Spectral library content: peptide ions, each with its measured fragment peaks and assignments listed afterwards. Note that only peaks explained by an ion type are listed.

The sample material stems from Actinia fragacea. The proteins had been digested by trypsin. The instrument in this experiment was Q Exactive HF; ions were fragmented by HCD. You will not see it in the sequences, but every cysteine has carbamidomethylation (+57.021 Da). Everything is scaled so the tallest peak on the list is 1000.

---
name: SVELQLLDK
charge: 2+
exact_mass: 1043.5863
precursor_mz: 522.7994
mz: [101.071, 102.055, 129.102, 130.086, 147.112, 159.112, 187.107, 262.139, 316.148, 353.180, 355.232, 371.191, 375.221, 484.274, 488.305, 599.343, 616.363, 729.446, 840.478, 858.488]
intensity: [113, 60, 106, 40, 117, 1000, 272, 103, 61, 118, 51, 149, 107, 79, 123, 37, 79, 145, 64, 375]
annotation: ["imm. Q", "imm. E", "y1-H2O", "y1-NH3", "y1", "a2", "b2", "y2", "b3", "internal ELQ-H2O", "internal LQL", "internal ELQ", "y3", "internal ELQL", "y4", "y5-NH3", "y5", "y6", "y7-H2O", "y7"]
ID confidence: near certain, 99%

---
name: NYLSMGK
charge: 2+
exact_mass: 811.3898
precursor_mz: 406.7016
mz: [104.053, 129.102, 130.086, 136.075, 147.112, 186.123, 201.123, 204.133, 219.079, 250.117, 261.086, 276.101, 278.112, 335.173, 389.182, 391.196, 422.205, 517.277, 535.288, 698.351]
intensity: [119, 414, 192, 717, 366, 177, 60, 650, 83, 937, 68, 54, 97, 349, 58, 58, 1000, 52, 625, 116]
annotation: ["imm. M", "y1-H2O", "y1-NH3", "imm. Y", "y1", "y2-H2O", "internal LS", "y2", "internal SM", "a2", "b2-NH3", "internal SMG", "b2", "y3", "internal LSMG", "b3", "y4", "y5-H2O", "y5", "y6"]
ID confidence: near certain, 99%

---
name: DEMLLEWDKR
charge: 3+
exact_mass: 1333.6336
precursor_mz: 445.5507
mz: [102.055, 104.053, 159.091, 175.118, 217.081, 245.075, 302.662, 303.212, 358.178, 367.183, 418.237, 423.724, 480.266, 545.786, 604.315, 733.357, 846.440, 959.525]
intensity: [357, 362, 105, 280, 1000, 512, 97, 828, 221, 86, 152, 424, 185, 138, 488, 768, 579, 173]
annotation: ["imm. E", "imm. M", "imm. W", "y1", "a2", "b2", "y4 2+", "y2", "y5-H2O 2+", "y5 2+", "y3", "y6 2+", "y7 2+", "y8 2+", "y4", "y5", "y6", "y7"]
ID confidence: near certain, 99%

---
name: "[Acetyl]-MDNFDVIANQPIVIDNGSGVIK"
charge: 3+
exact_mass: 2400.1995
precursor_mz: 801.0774
mz: [101.071, 104.053, 120.081, 129.102, 146.064, 147.113, 174.059, 183.150, 185.165, 186.088, 202.082, 211.144, 213.160, 215.103, 230.077, 243.109, 260.197, 262.119, 289.086, 299.171, 310.213, 314.146, 328.187, 375.133, 377.146, 403.128, 416.286, 427.231, 492.172, 522.202, 550.196, 560.340, 606.358, 606.854, 648.198, 661.377, 665.222, 674.383, 747.263, 764.292, 789.409, 902.493, 1001.561, 1114.646, 1211.697]
intensity: [139, 184, 155, 66, 372, 98, 518, 319, 92, 132, 130, 229, 69, 84, 481, 196, 100, 76, 181, 64, 186, 164, 117, 80, 117, 288, 63, 106, 259, 70, 344, 90, 108, 132, 170, 101, 275, 266, 75, 193, 436, 660, 620, 145, 1000]
annotation: ["imm. Q", "imm. M", "imm. F", "y1-H2O", "a1", "y1", "b1", "internal PI-CO", "internal VI-CO", "internal AN", "internal GSG", "internal PI", "internal VI", "internal DV", "internal DN", "internal NQ", "y2", "internal NF", "b2", "internal IAN", "internal PIV", "internal ANQ", "internal DVI", "a3", "internal DNF", "b3", "y4", "internal IANQ", "internal DNFD", "a4", "b4", "y6", "y12 2+", "y12 2+ iso1", "b5-NH3", "y13-H2O 2+", "b5", "y7", "b6-NH3", "b6", "y8", "y9", "y10", "y11", "y12"]
ID confidence: near certain, 99%

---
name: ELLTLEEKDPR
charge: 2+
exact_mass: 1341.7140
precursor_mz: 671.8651
mz: [175.119, 215.139, 225.124, 243.134, 255.145, 272.172, 338.208, 356.218, 387.202, 439.254, 457.265, 552.340, 773.379, 886.461, 987.509, 1053.545, 1071.557, 1100.590]
intensity: [108, 130, 21, 119, 30, 1000, 20, 25, 24, 64, 31, 25, 48, 45, 60, 57, 167, 37]
annotation: ["y1", "a2", "b2-H2O", "b2", "y2-NH3", "y2", "b3-H2O", "b3", "y3", "b4-H2O", "b4", "b5-H2O", "y6", "y7", "y8", "b9-H2O", "b9", "y9"]
ID confidence: near certain, 99%